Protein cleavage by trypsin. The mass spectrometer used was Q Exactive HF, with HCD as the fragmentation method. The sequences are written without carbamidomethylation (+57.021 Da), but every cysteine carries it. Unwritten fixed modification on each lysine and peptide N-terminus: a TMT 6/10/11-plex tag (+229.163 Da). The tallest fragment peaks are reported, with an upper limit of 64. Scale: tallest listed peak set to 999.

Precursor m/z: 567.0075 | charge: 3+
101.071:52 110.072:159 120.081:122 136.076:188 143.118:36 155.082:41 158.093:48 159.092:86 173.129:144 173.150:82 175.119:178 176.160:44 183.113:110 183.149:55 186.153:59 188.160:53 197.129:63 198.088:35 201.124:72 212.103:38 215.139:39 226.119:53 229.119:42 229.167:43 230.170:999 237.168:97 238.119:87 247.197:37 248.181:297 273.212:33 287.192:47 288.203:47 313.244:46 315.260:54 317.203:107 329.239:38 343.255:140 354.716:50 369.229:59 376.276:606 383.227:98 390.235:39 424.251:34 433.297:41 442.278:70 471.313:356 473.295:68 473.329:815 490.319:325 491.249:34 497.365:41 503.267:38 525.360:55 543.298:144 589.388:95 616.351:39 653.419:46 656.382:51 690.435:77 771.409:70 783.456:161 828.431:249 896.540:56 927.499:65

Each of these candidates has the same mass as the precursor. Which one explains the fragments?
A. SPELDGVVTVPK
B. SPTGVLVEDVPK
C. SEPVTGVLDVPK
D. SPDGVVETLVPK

Answer: A

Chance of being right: 99%
Peak identities:
cleaved tag 230.17
y2 473.33
y1 376.28
b6 828.43
b3 543.30
b1 317.20
y2++ 237.17
b5 771.41
b7 927.50
b4 656.38
Looks chimeric with: LQPGTGIITVNK, charge 3, m/z 567.02; its peaks: b2 471.31, y2 490.32, y3 589.39, y4 690.44, b6 783.46, b7 896.54